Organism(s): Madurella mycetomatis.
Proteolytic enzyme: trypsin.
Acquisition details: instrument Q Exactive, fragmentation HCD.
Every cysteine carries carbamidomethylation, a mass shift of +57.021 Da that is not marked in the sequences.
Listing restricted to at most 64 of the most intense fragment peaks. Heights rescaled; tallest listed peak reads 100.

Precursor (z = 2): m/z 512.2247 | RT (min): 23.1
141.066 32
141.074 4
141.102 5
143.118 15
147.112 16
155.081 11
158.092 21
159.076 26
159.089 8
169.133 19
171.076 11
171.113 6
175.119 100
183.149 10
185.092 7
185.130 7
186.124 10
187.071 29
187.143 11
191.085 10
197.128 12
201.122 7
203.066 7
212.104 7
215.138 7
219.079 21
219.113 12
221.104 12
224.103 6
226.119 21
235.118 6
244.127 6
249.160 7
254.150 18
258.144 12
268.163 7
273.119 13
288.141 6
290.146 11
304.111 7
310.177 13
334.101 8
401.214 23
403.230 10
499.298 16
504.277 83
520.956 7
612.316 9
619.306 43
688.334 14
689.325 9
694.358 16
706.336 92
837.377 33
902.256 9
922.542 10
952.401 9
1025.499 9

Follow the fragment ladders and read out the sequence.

The 2+ precursor at m/z 512.2247 corresponds to a neutral mass of 1022.435 Da.

Here is the y series, read from the C-terminus and starting from water plus a proton (19.018):
y1 175.119: +156.101 = R
y2 290.146: +115.027 = D
y3 403.230: +113.084 = L/I
y4 504.277: +101.047 = T
y5 619.306: +115.029 = D
y6 706.336: +87.030 = S
y7 837.377: +131.041 = M
y8 952.401: +115.024 = D
The last y ion falls 71.04 short of MH+, which corresponds to A

Record: peptide ADMSDTLDR, matched; mass 1022.434 Da, calculated. The steps do not tell L from I, so the letters chosen there are not shown by the ladders.

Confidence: very high
Annotated peaks: [(175.12, "y1+"), (706.34, "y6+"), (504.28, "y4+"), (619.31, "y5+"), (837.38, "y7+"), (187.07, "b2+"), (159.08, "a2+"), (219.08, "int MS"), (158.09, "y1-NH3+"), (273.12, "y2-NH3+"), (197.13, "int TL-H2O"), (187.14, "int TL-CO"), (290.15, "y2+"), (403.23, "y3+"), (191.09, "int MS-CO"), (952.40, "y8+"), (215.14, "int TL"), (203.07, "int SD"), (244.13, "y4-NH3++")]